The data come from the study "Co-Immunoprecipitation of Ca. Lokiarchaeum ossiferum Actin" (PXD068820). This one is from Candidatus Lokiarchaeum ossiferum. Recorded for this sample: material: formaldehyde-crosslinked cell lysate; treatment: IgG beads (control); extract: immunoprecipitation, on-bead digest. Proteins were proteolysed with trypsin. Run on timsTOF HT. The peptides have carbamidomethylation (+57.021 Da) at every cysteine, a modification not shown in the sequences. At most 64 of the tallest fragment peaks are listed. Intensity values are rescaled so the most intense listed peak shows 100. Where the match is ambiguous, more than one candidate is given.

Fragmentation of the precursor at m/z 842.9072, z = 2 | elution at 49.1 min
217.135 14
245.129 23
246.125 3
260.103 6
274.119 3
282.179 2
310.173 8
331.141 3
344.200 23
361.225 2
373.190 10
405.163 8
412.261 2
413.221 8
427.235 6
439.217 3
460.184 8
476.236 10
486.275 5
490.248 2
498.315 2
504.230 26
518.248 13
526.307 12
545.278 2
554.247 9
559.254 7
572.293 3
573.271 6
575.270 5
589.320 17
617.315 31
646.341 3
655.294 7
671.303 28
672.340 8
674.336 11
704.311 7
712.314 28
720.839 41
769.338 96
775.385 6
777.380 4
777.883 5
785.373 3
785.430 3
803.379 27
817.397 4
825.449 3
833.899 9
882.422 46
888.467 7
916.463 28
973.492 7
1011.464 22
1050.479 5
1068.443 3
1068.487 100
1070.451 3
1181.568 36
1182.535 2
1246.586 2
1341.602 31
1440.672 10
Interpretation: MLVCLGEIGGTDEYK
Conf.: confident, 99%
Mods: only the fixed ones | Calculated monoisotopic mass: 1683.7848 Da | Bond coverage: 13 of 14 | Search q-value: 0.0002 | Observed mass: 1683.800 Da
What each peak is:
- 217.135: a2+
- 245.129: b2+
- 310.173: y2+
- 344.200: b3+
- 373.190: internal LVC
- 439.217: y3+
- 460.184: internal CLGE
- 476.236: a4+
- 486.275: internal LVCL
- 504.230: b4+
- 554.247: y4+
- 589.320: a5+
- 617.315: b5+
- 646.341: a6+
- 655.294: y5+
- 671.303: y12++
- 674.336: b6+
- 712.314: y6+
- 720.839: y13++
- 769.338: y7+
- 775.385: a7+
- 777.380: y14++
- 777.883: y14++ M+1
- 785.373: b7-H2O+
- 803.379: b7+
- 833.899: precursor-H2O++
- 882.422: y8+
- 888.467: a8+
- 916.463: b8+
- 973.492: b9+
- 1011.464: y9+
- 1050.479: y10-H2O+
- 1068.487: y10+
- 1181.568: y11+
- 1246.586: b12+
- 1341.602: y12+
- 1440.672: y13+